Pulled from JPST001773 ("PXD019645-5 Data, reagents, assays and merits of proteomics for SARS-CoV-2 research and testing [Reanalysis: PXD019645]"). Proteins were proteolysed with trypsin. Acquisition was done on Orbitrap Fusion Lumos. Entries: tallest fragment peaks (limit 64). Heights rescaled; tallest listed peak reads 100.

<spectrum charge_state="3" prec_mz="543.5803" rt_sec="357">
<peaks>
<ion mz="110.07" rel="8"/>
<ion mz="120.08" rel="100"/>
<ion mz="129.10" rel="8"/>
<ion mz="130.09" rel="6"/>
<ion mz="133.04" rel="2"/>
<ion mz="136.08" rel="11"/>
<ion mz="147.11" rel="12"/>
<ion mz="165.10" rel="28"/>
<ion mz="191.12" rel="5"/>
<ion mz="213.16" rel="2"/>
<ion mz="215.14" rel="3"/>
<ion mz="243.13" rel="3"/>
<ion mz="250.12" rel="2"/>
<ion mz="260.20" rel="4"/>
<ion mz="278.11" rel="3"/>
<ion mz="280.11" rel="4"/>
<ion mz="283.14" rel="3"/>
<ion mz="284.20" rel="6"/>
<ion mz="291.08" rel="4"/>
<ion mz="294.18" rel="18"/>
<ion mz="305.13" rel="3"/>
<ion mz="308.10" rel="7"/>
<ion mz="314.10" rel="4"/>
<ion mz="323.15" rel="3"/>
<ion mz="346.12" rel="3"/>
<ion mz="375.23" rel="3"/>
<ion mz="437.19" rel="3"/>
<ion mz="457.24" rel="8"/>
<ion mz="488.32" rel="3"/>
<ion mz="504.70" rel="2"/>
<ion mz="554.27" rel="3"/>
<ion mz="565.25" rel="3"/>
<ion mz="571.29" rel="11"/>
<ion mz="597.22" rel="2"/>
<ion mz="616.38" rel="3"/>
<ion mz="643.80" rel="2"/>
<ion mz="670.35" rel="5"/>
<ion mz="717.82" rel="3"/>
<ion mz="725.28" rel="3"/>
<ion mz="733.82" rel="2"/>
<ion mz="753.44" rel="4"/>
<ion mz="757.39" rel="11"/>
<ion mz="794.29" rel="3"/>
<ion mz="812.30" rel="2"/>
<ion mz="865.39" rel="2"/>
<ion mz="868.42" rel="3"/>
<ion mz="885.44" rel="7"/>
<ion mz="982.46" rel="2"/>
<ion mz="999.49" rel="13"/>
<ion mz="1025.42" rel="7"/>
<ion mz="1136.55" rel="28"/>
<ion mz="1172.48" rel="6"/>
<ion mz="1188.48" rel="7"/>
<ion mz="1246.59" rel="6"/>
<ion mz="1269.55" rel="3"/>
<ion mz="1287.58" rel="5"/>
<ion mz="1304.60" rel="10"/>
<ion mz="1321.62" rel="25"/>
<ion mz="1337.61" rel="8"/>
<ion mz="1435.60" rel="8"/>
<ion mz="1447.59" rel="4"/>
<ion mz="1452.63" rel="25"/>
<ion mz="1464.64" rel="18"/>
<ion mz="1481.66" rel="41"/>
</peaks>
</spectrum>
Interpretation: FC[Carbamidomethyl]GQHNQSVNYFK - confident
Modifications: carbamidomethylation on C2; Elemental formula: C72H101N21O21S; Precursor error: -0.7 ppm; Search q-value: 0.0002; Order not shown by the fragments: G3-Q4
Peak annotations:
imm H: 110.07
imm F: 120.08
y1-H2O: 129.10
y1-NH3: 130.09
imm C(cam): 133.04
imm Y: 136.08
y1: 147.11
internal NY-CO: 250.12
internal NY: 278.11
a2: 280.11
y2: 294.18
b2: 308.10
internal GQH: 323.15
internal C[Carbamidomethyl]GQ: 346.12
internal GQHN: 437.19
y3: 457.24
y4: 571.29
y5: 670.35
y6: 757.39
y7-NH3: 868.42
y7: 885.44
y8-NH3: 982.46
y8: 999.49
y9: 1136.55
b10: 1172.48
y10-H2O: 1246.59
y11-NH3: 1304.60
y11: 1321.62
y12: 1481.66